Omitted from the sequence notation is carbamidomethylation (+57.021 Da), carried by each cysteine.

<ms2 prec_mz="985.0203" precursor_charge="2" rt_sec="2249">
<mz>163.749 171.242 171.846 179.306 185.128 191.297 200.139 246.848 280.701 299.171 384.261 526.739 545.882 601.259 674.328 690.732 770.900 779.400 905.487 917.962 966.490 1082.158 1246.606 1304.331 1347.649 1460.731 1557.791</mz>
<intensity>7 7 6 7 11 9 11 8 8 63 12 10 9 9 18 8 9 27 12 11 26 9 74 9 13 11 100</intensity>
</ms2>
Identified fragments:
  905.487 y7
  1246.606 y10
  1347.649 y11
  674.328 y11^2
  1460.731 y12
  1557.791 y13
  779.400 y13^2
  185.128 b2
  299.171 b3
Best candidate: LANIPLTPEDKEMQLTR
Estimated confidence: 0.90
Competing matches: none close
Mods: none
Calculated monoisotopic mass: 1968.0350 Da
Intensity explained: 65%
Cleavages seen: 7 of 16
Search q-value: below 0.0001
Protein match: RagB/SusD domain protein (Fjoh_3524, A5FE35)
Position in protein: 167-183

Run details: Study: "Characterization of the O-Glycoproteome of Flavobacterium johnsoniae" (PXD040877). The sample is from Flavobacterium johnsoniae UW101. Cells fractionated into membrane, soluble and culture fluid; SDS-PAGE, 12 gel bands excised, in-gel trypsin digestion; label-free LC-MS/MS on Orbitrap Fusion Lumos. Experimental condition: strain: UW101; extract: SDS-PAGE gel bands, trypsin digest. The peptides come from proteins digested with trypsin. Measured on Orbitrap Fusion Lumos.